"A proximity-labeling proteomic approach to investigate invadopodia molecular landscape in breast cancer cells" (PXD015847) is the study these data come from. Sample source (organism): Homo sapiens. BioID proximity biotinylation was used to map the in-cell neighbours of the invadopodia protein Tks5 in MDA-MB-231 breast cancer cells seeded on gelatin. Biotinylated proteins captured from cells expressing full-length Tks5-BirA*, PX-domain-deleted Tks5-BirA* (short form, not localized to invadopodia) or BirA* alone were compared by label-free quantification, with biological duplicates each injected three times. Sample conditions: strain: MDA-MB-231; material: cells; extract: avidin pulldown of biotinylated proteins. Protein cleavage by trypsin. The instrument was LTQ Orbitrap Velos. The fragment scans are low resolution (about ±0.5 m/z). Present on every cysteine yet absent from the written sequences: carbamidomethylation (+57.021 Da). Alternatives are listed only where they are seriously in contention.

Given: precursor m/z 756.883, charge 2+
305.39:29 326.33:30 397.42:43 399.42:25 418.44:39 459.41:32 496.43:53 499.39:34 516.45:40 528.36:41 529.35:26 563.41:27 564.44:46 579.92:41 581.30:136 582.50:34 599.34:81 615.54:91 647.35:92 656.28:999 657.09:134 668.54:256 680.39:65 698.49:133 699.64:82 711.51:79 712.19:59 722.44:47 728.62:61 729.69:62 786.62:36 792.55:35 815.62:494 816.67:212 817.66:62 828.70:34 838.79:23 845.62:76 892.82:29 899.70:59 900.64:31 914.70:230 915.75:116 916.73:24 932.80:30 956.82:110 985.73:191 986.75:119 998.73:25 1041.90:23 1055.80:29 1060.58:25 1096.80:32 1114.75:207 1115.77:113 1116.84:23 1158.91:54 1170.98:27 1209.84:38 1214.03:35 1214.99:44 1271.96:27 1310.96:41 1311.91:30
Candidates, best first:
#1 N(+0.98)SPVEAVFSYLTGK (high, 85%)
Modifications: deamidation on N1 | Explained intensity: 67% | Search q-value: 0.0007 | Protein: Nuclear pore complex protein Nup98-Nup96 (NUP98, P52948) | Residues: 1328-1341 | Order not fixed by the main ion series: N1-S2, P3-V4, S9-Y10, T12-K14
Peak labels:
656.28  y12²⁺
815.62  y7
668.54  y6
914.70  y8
816.67  y7 13C
1114.75  y10
985.73  y9
581.30  b6-H2O or y5
698.49  b7
986.75  y9 13C
915.75  y8 13C
1115.77  y10 13C
599.34  b6
845.62  b8
680.39  b7-H2O
564.44  y5-NH3
528.36  b5
1310.96  y12
418.44  y4
1096.80  y10-H2O
1311.91  y12 13C
305.39  y3
563.41  y5-H2O
399.42  b4